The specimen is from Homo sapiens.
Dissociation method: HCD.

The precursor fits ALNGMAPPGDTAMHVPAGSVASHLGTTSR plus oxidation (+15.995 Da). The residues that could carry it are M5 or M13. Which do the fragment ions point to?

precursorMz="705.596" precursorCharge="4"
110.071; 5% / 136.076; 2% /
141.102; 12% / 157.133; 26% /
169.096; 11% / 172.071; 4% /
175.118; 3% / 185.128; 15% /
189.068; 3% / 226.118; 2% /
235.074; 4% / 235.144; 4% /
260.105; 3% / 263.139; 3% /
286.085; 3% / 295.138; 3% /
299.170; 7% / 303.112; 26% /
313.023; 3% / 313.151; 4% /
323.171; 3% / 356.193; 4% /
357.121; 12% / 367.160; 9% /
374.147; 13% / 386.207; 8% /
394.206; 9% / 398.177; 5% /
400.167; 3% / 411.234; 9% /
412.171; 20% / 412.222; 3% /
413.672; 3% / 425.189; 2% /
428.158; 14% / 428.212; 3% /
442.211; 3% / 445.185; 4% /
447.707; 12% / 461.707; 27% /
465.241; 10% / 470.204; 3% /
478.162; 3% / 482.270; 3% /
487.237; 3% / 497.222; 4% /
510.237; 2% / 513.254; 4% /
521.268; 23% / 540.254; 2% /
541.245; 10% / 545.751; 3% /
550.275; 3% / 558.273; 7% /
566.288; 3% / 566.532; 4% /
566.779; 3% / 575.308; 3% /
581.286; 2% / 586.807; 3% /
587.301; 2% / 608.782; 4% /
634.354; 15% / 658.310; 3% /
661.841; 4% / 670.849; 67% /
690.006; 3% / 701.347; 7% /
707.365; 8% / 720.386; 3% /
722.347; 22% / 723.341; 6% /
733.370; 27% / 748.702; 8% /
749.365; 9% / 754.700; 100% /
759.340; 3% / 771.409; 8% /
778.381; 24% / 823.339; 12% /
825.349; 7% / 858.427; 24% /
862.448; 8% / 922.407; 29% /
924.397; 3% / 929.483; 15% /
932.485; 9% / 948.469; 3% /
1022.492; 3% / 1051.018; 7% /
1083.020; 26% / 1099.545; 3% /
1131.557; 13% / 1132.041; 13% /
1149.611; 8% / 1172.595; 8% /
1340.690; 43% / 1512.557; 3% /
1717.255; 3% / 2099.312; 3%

Ion(s) y23^3 at 754.700, y24^3 at 778.381 and y22^2 at 1083.020: match for M13, no match for M5. It sits on M13: ALNGMAPPGDTAM[Oxidation]HVPAGSVASHLGTTSR.

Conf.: high, 99%
Peak labels: 110.07 = H immonium, 141.10 = internal AP-28, 157.13 = a2, 169.10 = internal AP, 172.07 = internal NG, 175.12 = y1, 185.13 = b2, 189.07 = internal GM, 226.12 = internal PAG, 260.11 = internal GMA, 299.17 = b3, 303.11 = internal NGM, 313.15 = internal PAGS, 323.17 = internal APPG, 356.19 = b4, 367.16 = internal PPGD, 374.15 = internal NGMA, 386.21 = y7^2, 412.22 = internal PAGSV, 465.24 = y9^2, 470.20 = b5-17, 487.24 = b5, 521.27 = y5, 540.25 = b6-18, 541.25 = b6-17, 558.27 = b6, 586.81 = y12^2, 634.35 = y6, 661.84 = y14-18^2, 670.85 = y14^2, 690.01 = y21^3, 701.35 = parent-17^4, 720.39 = y15^2, 722.35 = y22^3, 754.70 = y23^3, 771.41 = y7, 778.38 = y24^3, 858.43 = y8, 929.48 = y9, 948.47 = y19^2, 1051.02 = y22-64^2, 1083.02 = y22^2, 1099.55 = y23-64^2, 1131.56 = y23^2, 1172.60 = y12, 1340.69 = y14